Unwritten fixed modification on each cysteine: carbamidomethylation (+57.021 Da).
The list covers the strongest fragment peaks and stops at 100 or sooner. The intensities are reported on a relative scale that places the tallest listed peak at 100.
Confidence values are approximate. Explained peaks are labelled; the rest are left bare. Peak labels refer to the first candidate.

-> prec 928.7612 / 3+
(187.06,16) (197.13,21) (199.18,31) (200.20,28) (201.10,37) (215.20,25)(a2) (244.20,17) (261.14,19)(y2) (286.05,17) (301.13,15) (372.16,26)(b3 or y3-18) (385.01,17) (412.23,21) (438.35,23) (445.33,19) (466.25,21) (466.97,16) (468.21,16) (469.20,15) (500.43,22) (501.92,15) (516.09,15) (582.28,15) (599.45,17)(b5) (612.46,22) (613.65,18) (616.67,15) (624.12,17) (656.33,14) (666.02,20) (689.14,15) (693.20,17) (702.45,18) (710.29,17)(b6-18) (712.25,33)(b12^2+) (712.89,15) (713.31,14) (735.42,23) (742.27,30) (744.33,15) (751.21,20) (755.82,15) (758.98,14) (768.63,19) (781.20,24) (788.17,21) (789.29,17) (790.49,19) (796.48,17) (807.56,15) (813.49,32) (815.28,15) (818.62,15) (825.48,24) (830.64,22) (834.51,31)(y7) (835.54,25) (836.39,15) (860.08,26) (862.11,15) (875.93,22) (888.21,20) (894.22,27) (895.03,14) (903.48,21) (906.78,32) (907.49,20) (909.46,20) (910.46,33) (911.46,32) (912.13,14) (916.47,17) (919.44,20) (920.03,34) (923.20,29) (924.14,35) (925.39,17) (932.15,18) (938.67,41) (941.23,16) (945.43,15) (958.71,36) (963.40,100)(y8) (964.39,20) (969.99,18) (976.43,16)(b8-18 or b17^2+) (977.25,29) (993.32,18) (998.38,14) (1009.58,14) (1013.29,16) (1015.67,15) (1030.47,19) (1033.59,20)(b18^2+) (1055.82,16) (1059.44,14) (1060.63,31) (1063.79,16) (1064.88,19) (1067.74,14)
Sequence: ELENIEEHQSVDIATLEDEAEENK (prob. 0.90)
Formula: C115H182N30O50
Monoisotopic mass: 2783.2621 Da
Mass error: -0.1 ppm
Cleavages seen: 6 of 23
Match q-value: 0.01
Protein: Structural maintenance of chromosomes protein 6 (Smc6, Q924W5)

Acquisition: The sample was taken from Mus musculus. Experimental condition: material: oncogene-expressing (E1A, HRas G12V) mouse embryonic fibroblasts; genotype: control shRNA (Renilla); medium: DMEM with 10% FBS. Cleavage enzyme: trypsin. Instrument and fragmentation method: Orbitrap Eclipse, HCD. Low-resolution MS/MS; allow 0.5 m/z on fragment masses.